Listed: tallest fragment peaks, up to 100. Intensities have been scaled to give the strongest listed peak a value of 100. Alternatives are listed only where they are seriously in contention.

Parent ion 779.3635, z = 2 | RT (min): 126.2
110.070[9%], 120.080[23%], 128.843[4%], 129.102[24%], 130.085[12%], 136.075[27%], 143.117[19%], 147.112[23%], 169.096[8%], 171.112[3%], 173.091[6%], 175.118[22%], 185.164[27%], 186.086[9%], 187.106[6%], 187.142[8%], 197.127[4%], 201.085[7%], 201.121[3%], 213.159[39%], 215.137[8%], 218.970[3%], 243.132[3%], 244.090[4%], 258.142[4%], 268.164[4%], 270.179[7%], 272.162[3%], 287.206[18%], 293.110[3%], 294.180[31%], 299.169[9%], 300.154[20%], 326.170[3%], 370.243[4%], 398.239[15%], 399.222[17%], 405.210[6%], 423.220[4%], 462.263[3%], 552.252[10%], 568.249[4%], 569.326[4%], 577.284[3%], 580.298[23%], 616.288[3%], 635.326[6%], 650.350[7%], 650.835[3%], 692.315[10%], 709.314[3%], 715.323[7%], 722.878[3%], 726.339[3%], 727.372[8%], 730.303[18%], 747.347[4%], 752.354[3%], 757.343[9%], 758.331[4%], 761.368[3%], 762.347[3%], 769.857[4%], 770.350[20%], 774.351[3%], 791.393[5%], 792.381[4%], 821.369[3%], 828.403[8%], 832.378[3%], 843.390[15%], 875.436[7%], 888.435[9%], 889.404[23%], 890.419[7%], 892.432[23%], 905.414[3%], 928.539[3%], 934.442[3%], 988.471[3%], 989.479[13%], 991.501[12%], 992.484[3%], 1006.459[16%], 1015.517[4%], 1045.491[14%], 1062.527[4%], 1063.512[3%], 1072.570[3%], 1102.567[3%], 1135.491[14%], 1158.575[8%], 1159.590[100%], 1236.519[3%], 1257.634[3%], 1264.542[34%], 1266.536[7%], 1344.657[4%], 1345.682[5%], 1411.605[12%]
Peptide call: (+57.02)-TREGNDLYEEFK [uncertain] / TRE(+57.02)GNDLYEEFK [outside chance]
Positional isomers that this scan does not fully resolve.
Precursor neutral mass: 1556.712 Da
Explained peaks, taking the likeliest candidate: F immonium = 120.080, y_1-H2O = 129.102, y_1-NH3 = 130.085, Y immonium = 136.075, y_1 = 147.112, y_2 = 294.180, y_3-H2O = 405.210, y_3 = 423.220, y_4 = 552.252, b_9^2+ = 568.249, y_5 = 715.323, b_6 = 730.303, precursor-H2O^2+ = 770.350, y_6 = 828.403, b_7 = 843.390, b_8 = 1006.459, b_9 = 1135.491, b_10 = 1264.542, b_11 = 1411.605

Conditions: The study examines how naturally resistant marine Synechococcus cyanobacteria resist infection by specialist and generalist cyanophages, and whether resistance acts outside the cell (blocking entry) or inside it (arrest during infection). Proteomics was run on cyanobacterial cultures infected with cyanophages, plus an uninfected culture. Digestion was done with trypsin. The fragmentation method was HCD, and the measurements were made on Q Exactive.